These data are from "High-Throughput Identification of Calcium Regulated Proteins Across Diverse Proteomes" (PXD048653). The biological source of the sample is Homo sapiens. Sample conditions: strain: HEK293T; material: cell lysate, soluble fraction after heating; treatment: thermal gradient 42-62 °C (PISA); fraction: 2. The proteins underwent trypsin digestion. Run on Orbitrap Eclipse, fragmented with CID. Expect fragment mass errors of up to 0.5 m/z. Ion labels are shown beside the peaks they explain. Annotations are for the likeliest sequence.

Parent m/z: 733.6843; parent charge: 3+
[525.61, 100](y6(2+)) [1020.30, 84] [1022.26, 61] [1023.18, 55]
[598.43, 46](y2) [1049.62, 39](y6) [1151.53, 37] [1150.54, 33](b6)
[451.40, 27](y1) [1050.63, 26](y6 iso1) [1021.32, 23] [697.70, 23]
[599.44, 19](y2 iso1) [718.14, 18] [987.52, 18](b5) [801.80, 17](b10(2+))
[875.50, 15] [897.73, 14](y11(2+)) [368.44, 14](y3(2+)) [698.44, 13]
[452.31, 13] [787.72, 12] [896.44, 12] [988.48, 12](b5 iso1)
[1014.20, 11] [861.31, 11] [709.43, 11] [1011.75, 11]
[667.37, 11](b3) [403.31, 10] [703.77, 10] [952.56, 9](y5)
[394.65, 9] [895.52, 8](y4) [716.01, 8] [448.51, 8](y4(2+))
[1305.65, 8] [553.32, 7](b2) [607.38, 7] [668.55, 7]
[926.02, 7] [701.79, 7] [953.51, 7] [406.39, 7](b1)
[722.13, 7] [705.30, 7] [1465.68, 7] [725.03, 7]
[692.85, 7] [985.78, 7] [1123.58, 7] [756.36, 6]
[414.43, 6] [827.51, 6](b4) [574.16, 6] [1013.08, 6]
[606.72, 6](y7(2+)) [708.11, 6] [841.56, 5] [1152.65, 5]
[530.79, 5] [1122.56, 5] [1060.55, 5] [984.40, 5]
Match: [TMTpro]-TFNC[Carbamidomethyl]C[Carbamidomethyl]YPGC[Carbamidomethyl]HFK[TMTpro]
Match confidence: 99%
Monoisotopic mass: 2198.0357 Da
Explained intensity: 42%
Cleavages seen: 11 of 11
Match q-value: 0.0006
Protein match: Zinc finger protein 64 (ZFP64, Q9NTW7)
Protein's organism: Homo sapiens
Order not shown by the fragments: none